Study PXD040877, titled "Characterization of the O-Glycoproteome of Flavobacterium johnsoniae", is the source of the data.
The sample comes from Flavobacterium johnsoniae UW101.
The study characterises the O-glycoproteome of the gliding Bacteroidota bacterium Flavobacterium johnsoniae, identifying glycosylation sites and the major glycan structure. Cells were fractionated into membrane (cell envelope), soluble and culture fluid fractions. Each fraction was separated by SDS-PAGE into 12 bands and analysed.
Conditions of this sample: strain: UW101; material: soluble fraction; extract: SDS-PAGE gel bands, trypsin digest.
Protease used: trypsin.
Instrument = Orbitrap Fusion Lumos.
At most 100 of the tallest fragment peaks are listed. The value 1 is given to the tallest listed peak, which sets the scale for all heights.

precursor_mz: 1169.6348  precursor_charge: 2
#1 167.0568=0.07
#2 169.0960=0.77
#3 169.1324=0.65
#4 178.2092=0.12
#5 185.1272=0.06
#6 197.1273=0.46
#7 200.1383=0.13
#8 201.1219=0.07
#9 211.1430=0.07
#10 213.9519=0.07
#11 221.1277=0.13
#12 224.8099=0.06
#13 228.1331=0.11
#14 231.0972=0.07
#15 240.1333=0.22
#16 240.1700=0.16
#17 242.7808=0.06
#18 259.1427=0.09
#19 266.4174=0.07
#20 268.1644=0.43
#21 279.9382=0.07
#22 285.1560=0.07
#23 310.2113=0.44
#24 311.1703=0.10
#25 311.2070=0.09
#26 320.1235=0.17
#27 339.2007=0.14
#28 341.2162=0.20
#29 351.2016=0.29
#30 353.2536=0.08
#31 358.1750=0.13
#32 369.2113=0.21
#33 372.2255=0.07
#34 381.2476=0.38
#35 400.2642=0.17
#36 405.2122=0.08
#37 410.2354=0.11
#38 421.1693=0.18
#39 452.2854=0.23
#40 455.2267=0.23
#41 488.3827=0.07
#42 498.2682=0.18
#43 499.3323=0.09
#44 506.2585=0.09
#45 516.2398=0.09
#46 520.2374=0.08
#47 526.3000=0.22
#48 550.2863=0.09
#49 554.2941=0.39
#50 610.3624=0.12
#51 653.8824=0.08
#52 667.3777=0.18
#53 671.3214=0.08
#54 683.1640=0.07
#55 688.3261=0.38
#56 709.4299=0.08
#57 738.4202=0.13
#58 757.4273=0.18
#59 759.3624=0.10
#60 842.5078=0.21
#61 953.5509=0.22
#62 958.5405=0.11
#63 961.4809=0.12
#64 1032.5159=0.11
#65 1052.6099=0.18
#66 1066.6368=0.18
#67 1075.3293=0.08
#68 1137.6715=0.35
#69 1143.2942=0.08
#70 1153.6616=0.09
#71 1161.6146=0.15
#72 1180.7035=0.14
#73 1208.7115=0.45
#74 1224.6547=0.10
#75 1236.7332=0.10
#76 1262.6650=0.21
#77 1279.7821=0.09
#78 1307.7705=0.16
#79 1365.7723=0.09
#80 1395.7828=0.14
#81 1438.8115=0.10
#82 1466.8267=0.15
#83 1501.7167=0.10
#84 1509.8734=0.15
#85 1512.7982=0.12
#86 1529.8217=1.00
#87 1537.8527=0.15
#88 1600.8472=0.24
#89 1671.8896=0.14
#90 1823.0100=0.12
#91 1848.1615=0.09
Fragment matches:
- 240.13: int. AAP
- 268.16: int. PAV
- 310.21: int. PVL
- 311.17: int. AAPA
- 320.12: int. FGD
- 339.20: int. APAV
- 358.18: b3
- 369.21: int. PAVT
- 381.25: int. PVLA
- 400.26: y3
- 405.21: int. VTFG
- 421.17: int. TFGD
- 452.29: int. PVLAA
- 455.23: b4
- 499.33: y4
- 526.30: a5
- 554.29: b5
- 610.36: y5-H2O
- 667.38: b6
- 738.42: b7
- 842.51: y7
- 1161.61: y10
- 1262.67: y11
- 1512.80: y14-NH3
- 1529.82: y14
- 1600.85: y15
- 1671.89: y16
Best match: LD(-18.01)FPVLAAPAVTFGDITEVPKR (prob. 85%)
Mods: dehydration on D2; Elemental formula: C110H172N26O30; Mass error: -7.8 ppm; Share of listed intensity explained: 40%; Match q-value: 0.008; Protein match: RagB/SusD domain protein (Fjoh_0404, A5FMX2); Measured neutral mass: 2337.255 Da